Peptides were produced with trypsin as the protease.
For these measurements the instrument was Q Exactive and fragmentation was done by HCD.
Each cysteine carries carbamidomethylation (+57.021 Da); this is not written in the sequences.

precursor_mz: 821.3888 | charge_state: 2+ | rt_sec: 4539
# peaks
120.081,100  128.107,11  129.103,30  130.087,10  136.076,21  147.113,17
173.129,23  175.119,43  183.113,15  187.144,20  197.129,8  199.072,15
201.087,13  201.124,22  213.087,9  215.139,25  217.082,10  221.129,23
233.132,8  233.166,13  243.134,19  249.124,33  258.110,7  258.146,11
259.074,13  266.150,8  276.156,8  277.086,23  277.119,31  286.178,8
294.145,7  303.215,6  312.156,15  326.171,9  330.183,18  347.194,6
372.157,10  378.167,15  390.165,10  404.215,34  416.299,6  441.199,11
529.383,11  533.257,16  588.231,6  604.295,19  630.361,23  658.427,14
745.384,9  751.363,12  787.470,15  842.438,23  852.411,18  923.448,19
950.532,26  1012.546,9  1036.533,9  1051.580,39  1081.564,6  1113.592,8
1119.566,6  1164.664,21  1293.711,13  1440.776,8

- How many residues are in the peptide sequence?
  The peptide has 15 residues.

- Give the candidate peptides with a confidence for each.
  ESLEM(+15.99)LATFAEGAEK
Posterior probability: 99%
Lower-ranked matches: nothing close

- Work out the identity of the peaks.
  147.113 y1; 276.156 y2; 347.194 y3; 404.215 y4; 533.257 y5; 604.295 y6; 751.363 y7; 852.411 y8; 923.448 y9; 1036.533 y10; 217.082 b2; 129.103 y1-H2O; 130.087 y1-NH3; 258.146 y2-H2O; 1119.566 y11-CH4SO; 199.072 b2-H2O; 312.156 b3-H2O; 441.199 b4-H2O; 588.231 b5-H2O; 258.110 int AEG; 286.178 int LAT; 120.081 imm F
Probably co-isolated: VTFELTYEELLKR/2 at m/z 820.95, with 175.119 y1; 201.124 b2; 303.215 y2; 416.299 y3; 529.383 y4; 658.427 y5; 787.470 y6; 950.532 y7; 1051.580 y8; 1164.664 y9; 1293.711 y10; 1440.776 y11